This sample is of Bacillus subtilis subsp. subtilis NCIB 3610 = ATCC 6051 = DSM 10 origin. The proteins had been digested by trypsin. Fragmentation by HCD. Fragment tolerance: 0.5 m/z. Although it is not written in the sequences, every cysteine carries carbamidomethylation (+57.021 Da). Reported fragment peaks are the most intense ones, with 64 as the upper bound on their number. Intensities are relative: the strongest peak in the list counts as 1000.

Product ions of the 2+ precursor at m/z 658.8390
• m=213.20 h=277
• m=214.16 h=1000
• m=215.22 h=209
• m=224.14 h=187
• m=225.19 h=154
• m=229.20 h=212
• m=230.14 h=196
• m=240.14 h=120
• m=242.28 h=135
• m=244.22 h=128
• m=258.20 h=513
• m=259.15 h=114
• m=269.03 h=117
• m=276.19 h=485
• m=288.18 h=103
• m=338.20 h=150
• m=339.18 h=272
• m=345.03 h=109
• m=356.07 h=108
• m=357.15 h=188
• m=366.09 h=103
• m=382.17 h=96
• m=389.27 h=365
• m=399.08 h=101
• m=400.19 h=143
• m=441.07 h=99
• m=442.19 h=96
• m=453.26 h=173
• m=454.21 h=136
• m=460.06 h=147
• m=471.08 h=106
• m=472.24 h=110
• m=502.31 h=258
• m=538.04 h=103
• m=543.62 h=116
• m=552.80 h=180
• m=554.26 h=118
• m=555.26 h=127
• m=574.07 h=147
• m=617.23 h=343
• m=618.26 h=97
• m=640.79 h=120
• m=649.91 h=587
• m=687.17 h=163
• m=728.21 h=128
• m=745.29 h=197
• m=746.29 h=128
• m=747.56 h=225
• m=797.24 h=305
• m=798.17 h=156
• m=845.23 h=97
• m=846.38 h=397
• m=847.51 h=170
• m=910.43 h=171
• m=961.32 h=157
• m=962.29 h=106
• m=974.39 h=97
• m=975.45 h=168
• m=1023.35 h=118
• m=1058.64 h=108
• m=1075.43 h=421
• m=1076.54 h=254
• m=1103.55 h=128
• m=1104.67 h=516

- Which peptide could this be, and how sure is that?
  QINDTQDIIEK
ID confidence: 99%

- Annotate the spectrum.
  214.16 → a2
224.14 → b2-H2O
242.28 → b2
276.19 → y2
338.20 → b3-H2O
339.18 → b3-NH3
356.07 → b3
389.27 → y3
453.26 → b4-H2O
471.08 → b4
502.31 → y4
554.26 → b5-H2O
555.26 → b5-NH3
617.23 → y5
618.26 → y5 M+1
649.91 → precursor-H2O^2
745.29 → y6
797.24 → b7-H2O
798.17 → b7-H2O M+1
846.38 → y7
847.51 → y7 M+1
910.43 → b8-H2O
961.32 → y8
962.29 → y8 M+1
1023.35 → b9-H2O
1075.43 → y9
1076.54 → y9 M+1

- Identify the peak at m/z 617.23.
  The peak at m/z 617.23 belongs to y5, i.e. the last 5 residues (DIIEK), charge 1+.

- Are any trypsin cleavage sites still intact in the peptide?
  Missed sites: 0.

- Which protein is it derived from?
  Peptidoglycan-N-acetylmuramic acid deacetylase PdaC (pdaC, O34798), residues 354 to 364.